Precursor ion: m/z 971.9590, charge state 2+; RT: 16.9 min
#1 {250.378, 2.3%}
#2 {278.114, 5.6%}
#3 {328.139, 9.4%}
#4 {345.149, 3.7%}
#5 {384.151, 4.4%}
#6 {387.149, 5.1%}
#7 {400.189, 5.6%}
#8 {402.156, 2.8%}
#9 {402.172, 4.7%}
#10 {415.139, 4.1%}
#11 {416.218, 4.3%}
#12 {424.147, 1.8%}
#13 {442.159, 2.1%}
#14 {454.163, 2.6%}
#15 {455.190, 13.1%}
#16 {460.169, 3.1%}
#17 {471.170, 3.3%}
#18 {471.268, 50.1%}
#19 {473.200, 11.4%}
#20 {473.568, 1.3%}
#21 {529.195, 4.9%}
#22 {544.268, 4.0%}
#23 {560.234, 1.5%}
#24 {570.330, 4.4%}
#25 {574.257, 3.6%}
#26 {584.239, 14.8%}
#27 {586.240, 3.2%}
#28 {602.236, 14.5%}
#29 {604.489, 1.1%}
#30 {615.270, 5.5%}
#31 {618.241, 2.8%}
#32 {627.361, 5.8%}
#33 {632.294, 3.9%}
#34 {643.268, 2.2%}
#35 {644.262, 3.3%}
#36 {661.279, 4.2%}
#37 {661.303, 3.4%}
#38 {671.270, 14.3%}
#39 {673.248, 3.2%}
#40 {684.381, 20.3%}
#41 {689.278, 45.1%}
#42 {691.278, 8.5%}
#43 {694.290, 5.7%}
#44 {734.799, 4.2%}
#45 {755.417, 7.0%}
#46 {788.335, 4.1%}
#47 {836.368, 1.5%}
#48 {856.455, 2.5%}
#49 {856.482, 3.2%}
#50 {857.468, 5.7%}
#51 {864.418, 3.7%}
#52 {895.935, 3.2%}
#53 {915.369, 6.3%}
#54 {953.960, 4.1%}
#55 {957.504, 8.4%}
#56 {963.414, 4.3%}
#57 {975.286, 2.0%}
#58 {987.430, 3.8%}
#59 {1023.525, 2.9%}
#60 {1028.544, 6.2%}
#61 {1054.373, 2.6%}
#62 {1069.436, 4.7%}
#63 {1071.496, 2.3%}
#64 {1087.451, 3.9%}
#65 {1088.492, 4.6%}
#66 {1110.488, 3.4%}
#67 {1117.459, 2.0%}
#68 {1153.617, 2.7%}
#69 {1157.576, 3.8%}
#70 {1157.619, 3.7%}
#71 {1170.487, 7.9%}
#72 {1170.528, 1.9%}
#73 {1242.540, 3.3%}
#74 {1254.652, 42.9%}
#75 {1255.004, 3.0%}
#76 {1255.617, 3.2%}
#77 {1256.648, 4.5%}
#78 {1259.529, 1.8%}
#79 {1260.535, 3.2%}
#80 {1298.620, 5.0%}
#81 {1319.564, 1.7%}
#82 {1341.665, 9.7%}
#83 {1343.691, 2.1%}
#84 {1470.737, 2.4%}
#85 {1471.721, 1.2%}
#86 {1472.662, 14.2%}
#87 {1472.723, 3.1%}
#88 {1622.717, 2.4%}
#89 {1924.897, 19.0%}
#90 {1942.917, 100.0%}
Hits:
1. GASDAAESPEATTAGGVPAAGR (99%)
Chemical formula: C78H127N25O33
Error: +0.3 ppm
Share of listed intensity explained: 66%
Backbone bonds with an ion: 14 of 21
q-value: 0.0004
Protein match: Uncharacterized protein (CHLRE_05g239151v5, A0A2K3DT21)
Precursor neutral mass: 1941.903 Da
Annotation: 471.268 = y5+ | 570.330 = y6+ | 627.361 = y7+ | 684.381 = y8+ | 755.417 = y9+ | 856.455 = y10+ | 957.504 = y11+ | 1028.544 = y12+ | 1157.576 = y13+ | 1254.652 = y14+ | 1341.665 = y15+ | 1470.737 = y16+ | 864.418 = y19++ | 402.156 = b5+ | 473.200 = b6+ | 602.236 = b7+ | 689.278 = b8+ | 915.369 = b10+ | 1087.451 = b12+ | 1259.529 = b14+ | 1472.662 = b17+ | 384.151 = b5-H2O+ | 455.190 = b6-H2O+ | 584.239 = b7-H2O+ | 671.270 = b8-H2O+ | 1069.436 = b12-H2O+ | 1170.487 = b13-H2O+ | 1622.717 = b19-H2O+ | 661.279 = a8+ | 1942.917 = parent+ | 387.149 = internal DAAE

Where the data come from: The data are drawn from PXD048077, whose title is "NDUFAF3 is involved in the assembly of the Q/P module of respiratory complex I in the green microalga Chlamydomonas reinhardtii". The sample was sourced from Chlamydomonas reinhardtii. Sample details: material: purified mitochondria; extract: immunoprecipitation eluate. Proteins were cut into peptides with trypsin. MS instrument: Q Exactive.